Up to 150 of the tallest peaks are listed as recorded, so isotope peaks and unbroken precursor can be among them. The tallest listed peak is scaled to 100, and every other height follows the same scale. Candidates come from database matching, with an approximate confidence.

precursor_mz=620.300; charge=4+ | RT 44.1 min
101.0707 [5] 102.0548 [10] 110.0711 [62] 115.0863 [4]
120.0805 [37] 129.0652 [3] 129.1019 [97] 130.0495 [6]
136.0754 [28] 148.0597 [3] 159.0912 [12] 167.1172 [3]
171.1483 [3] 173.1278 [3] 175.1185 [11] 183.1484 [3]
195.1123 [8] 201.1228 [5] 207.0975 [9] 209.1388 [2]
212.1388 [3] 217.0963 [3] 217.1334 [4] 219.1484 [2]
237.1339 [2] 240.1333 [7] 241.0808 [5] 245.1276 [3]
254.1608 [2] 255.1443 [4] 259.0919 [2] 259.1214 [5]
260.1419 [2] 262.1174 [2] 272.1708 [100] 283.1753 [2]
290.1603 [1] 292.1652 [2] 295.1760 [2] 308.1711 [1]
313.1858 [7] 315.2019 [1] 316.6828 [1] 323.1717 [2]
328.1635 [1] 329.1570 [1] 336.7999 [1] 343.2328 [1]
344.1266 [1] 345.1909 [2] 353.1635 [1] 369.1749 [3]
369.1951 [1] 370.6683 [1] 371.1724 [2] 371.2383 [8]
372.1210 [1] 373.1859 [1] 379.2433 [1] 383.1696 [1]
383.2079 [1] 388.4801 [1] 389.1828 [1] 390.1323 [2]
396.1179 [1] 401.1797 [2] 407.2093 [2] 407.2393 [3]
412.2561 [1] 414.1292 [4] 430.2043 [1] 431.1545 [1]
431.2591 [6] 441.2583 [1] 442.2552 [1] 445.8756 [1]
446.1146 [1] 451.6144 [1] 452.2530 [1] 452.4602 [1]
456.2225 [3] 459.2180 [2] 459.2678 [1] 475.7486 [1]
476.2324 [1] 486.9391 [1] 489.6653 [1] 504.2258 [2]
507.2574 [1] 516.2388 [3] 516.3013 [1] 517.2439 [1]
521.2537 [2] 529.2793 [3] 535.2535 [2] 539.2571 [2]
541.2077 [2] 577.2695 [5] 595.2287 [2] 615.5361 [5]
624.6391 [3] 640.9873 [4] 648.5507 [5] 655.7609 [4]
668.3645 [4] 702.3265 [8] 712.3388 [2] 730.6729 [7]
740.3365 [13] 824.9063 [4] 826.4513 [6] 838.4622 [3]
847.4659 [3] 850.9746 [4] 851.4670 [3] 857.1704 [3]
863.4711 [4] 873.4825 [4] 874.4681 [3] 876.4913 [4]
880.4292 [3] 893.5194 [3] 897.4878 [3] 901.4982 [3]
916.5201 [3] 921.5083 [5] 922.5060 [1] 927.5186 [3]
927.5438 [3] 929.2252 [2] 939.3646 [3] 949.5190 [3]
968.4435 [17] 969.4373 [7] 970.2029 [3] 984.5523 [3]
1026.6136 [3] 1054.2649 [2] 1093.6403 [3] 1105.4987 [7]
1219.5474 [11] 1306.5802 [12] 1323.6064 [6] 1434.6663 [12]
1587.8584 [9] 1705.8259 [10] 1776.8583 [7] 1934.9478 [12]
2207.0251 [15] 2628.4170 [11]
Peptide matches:
  DGRTFYIDHNSKITQWEDPR	99%
Elemental formula: C109H160N32O35 | Species: Bos taurus | Observed mass: 2477.171 Da
Explained peaks: 101.0707: imm Q, 102.0548: imm E, 110.0711: imm H, 120.0805: imm F, 136.0754: imm Y, 159.0912: imm W, 175.1185: y1, 254.1608: y2-H2O, 255.1443: y2-NH3, 272.1708: y2, 329.1570: b3, 343.2328: internal KIT, 369.1749: b9³⁺, 370.6683: b6²⁺, 430.2043: b4, 431.1545: internal WED, 516.2388: y4, 517.2439: y4 iso1, 529.2793: internal ITQW, 577.2695: b5, 702.3265: y5, 712.3388: a6, 740.3365: b6, 824.9063: b14²⁺, 880.4292: b15-NH3²⁺, 968.4435: b8, 1105.4987: b9, 1219.5474: b10, 1306.5802: b11, 1434.6663: b12, 1776.8583: b15, 2207.0251: b18

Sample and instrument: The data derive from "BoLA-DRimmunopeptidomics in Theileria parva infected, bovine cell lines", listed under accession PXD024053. The biological source of the sample is Bos taurus. Protease: none.